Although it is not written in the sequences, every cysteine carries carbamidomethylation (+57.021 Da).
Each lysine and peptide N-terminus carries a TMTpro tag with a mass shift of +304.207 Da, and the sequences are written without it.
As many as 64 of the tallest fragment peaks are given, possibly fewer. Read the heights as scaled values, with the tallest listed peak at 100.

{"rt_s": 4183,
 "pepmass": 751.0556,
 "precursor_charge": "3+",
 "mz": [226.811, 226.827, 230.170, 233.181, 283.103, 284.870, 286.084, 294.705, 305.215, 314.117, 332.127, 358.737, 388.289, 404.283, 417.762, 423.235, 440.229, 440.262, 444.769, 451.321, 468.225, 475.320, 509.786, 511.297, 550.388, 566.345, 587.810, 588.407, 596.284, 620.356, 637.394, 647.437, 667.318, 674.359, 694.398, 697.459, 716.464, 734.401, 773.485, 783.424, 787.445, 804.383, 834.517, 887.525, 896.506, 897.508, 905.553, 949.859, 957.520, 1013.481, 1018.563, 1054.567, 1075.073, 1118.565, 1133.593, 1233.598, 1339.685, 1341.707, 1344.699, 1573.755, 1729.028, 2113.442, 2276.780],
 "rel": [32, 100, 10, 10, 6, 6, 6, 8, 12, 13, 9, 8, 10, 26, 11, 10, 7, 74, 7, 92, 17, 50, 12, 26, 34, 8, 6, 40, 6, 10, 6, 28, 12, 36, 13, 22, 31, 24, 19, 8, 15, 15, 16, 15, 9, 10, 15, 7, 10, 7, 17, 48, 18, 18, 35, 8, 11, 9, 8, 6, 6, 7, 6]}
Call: VALQGNMDPSM[+15.9949]LYAPPAR
Estimated confidence: 0.99
PTMs: oxidation on M11
Chemical formula: C92[13C]7H160N24[15N]2O29S2
Monoisotopic mass: 2250.1461 Da
Mass error: -0.5 ppm
Explained intensity: 43%
Bond coverage: 12 of 17
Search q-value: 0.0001
Ions assigned:
* 305.22 = cleaved tag
* 314.12 = internal PSM[+15.9949]-H2O
* 332.13 = internal PSM[+15.9949]
* 404.28 = b1
* 423.24 = y4-NH3
* 440.26 = y4
* 475.32 = b2
* 511.30 = y5
* 588.41 = b3
* 674.36 = y6
* 716.46 = b4
* 773.49 = b5
* 787.45 = y7
* 887.53 = b6
* 957.52 = y9-CH4SO
* 1018.56 = b7
* 1054.57 = y10-CH4SO
* 1118.57 = y10
* 1133.59 = b8
* 1233.60 = y11

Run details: Peptides were produced with trypsin as the protease. Analysis was carried out on Orbitrap Fusion Lumos.